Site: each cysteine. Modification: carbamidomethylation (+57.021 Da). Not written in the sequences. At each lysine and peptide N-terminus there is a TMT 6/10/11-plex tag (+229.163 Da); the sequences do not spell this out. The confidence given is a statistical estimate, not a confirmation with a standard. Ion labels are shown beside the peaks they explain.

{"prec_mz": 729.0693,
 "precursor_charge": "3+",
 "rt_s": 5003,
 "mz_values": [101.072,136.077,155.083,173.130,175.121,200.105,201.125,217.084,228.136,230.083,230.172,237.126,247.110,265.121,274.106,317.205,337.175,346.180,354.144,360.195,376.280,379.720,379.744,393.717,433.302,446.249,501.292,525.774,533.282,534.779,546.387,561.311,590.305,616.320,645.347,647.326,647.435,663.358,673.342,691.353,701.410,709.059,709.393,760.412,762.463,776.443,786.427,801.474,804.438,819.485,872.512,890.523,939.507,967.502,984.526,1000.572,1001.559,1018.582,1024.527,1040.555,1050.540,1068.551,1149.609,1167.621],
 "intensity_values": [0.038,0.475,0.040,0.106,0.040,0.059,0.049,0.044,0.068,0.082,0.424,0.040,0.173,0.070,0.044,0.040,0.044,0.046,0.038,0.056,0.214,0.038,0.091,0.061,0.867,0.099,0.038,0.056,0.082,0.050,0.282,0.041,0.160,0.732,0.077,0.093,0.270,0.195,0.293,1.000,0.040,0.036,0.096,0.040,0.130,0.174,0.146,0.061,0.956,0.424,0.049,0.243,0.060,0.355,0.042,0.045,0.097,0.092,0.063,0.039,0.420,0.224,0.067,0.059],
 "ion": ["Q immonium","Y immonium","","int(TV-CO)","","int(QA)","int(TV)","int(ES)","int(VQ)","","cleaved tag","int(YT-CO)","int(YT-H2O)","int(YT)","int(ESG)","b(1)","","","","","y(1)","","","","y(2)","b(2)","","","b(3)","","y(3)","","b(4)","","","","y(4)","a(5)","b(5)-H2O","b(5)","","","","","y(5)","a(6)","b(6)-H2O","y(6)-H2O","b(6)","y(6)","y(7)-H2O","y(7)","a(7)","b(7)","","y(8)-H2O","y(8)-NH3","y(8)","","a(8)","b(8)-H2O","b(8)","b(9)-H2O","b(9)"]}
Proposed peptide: SESGTIYTVQAGDTLGK
Reliability: 0.99
PTMs: only the fixed ones
Theoretical neutral mass: 2184.1680 Da
Precursor mass error: +8.3 ppm
Share of listed intensity explained: 82%
Cleavages seen: 16 of 16
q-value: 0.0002
Order not shown by the fragments: none

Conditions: The analysed material came from Desulfitobacterium hafniense DCB-2. The sample: strain: DCB-2; material: cells; extract: OFF-Gel peptide fraction; fraction: 01. Protease used: trypsin. The instrument in this experiment was Orbitrap Fusion Lumos; ions were fragmented by HCD.